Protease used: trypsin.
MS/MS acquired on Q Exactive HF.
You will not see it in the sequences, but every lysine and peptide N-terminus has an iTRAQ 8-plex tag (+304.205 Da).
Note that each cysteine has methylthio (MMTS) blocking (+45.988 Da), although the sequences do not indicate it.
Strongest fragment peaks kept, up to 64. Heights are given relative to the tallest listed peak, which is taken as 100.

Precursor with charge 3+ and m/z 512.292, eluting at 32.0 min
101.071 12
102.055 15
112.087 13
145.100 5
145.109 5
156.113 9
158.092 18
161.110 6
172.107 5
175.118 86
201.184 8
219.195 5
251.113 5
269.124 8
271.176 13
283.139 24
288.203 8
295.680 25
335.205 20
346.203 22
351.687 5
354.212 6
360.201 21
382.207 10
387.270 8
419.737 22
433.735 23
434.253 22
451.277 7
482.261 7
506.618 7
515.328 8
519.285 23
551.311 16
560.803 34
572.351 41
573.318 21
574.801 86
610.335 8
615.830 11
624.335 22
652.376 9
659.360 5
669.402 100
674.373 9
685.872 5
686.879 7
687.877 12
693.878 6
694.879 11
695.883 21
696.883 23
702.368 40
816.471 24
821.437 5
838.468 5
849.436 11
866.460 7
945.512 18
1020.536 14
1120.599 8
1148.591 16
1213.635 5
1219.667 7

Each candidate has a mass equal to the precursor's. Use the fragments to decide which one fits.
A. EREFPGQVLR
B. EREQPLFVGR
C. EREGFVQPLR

It is A, EREFPGQVLR.

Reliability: very strong, 99%
Peak labels: imm Q 101.071, imm E 102.055, imm R-NH3 112.087, y1-NH3 158.092, y1 175.118, y2-NH3 271.176, internal PGQ 283.139, y2 288.203, b2 2+ 295.680, y6 2+ 335.205, b3-NH3 2+ 351.687, b3 2+ 360.201, internal PGQV 382.207, y3 387.270, b4 2+ 433.735, b1 434.253, b5 2+ 482.261, precursor-NH3 3+ 506.618, y4 515.328, y9 2+ 551.311, y5 572.351, b7 2+ 574.801, b8 2+ 624.335, y6-NH3 652.376, y6 669.402, b3-NH3 702.368, y7 816.471, a4 838.468, b4-NH3 849.436, b4 866.460, y8 945.512, b6 1020.536, a7 1120.599, b7 1148.591